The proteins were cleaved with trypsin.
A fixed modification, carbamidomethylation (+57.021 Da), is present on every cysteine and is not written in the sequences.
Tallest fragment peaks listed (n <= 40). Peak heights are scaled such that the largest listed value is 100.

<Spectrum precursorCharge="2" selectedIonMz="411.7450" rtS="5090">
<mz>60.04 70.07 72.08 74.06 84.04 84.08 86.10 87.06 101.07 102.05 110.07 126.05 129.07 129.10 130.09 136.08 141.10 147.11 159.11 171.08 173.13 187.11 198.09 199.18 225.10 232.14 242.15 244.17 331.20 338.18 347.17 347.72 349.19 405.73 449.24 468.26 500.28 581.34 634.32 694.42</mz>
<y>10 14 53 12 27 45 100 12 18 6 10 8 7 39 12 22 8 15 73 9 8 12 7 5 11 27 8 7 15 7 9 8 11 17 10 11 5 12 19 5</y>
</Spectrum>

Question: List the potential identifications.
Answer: GAIIHSPK
How sure: 99%

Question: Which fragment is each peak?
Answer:
60.04: immonium S
70.07: immonium P
84.08: immonium K-NH3
86.10: immonium L/I
101.07: a2
110.07: immonium H
129.07: b2
129.10: y1-H2O
130.09: y1-NH3
147.11: y1
242.15: b3
244.17: y2
331.20: y3
338.18: internal IHS
347.72: y6++
468.26: y4
581.34: y5
694.42: y6

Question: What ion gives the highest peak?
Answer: For m/z 86.10, the assignment is immonium L/I: the immonium ion of leucine or isoleucine.